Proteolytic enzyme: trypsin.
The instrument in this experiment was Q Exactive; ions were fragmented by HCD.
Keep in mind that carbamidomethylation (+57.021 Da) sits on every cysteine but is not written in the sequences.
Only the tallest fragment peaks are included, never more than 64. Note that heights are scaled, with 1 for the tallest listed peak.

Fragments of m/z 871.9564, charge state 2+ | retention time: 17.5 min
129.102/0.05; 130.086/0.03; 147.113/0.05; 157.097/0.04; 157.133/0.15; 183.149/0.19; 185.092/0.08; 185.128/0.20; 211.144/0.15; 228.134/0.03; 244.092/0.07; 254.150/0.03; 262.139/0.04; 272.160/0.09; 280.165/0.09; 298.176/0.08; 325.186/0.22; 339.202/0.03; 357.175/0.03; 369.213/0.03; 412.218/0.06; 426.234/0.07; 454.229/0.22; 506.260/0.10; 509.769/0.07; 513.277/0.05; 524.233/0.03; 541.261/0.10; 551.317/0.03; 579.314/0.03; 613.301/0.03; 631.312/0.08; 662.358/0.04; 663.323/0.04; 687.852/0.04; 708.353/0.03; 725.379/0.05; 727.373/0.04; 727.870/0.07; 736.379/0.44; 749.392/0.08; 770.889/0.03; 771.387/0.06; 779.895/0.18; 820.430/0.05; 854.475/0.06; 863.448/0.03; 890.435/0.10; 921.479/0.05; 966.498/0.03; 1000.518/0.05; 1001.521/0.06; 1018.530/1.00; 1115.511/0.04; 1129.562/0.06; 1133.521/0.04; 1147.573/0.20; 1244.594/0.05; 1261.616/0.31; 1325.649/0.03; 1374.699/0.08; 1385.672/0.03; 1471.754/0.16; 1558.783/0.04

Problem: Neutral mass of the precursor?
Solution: 1741.898 Da; that is (m/z − 1.00728) times 2.

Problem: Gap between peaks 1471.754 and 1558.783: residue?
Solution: Peak-to-peak difference 87.029; matches serine (S), residue mass 87.032.

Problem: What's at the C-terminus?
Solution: K, lysine.

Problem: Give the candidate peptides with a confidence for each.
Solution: ALSPLNEPTASRPFDK
Reliability: confident

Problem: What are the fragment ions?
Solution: 129.10 y1-H2O+ | 130.09 y1-NH3+ | 147.11 y1+ | 157.10 int(SP-CO) | 157.13 a2+ | 183.15 int(PL-CO) | 185.09 int(SP) | 185.13 b2+ | 211.14 int(PL) | 228.13 int(LN) | 244.09 int(NE) | 254.15 b3-H2O+ | 262.14 y2+ | 272.16 b3+ | 280.17 int(LSP-H2O) | 298.18 int(LSP) | 325.19 int(PLN) | 357.18 int(LNE) | 369.21 b4+ | 412.22 int(SPLN) | 454.23 int(PLNE) | 506.26 y4+ | 509.77 y9++ | 513.28 int(PTASR) | 579.31 b6-NH3+ | 631.31 y11++ | 662.36 y5+ | 687.85 y12++ | 708.35 b7-NH3+ | 725.38 b7+ | 727.37 y13-H2O++ | 727.87 y13-NH3++ | 736.38 y13++ | 749.39 y6+ | 770.89 y14-H2O++ | 771.39 y14-NH3++ | 779.90 y14++ | 820.43 y7+ | 863.45 p-NH3++ | 921.48 y8+ | 1000.52 y9-H2O+ | 1001.52 y9-H2O+ M+1 | 1018.53 y9+ | 1129.56 y10-H2O+ | 1147.57 y10+ | 1244.59 y11-NH3+ | 1261.62 y11+ | 1374.70 y12+ | 1471.75 y13+ | 1558.78 y14+

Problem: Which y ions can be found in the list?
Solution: y1, y2, y4, y5, y6, y7, y8, y9, y10, y11, y12, y13 and y14.

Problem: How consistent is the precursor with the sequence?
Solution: That is an error of -0.9 ppm, since the calculated m/z is 871.9572.

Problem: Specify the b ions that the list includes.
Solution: b2, b3, b4 and b7.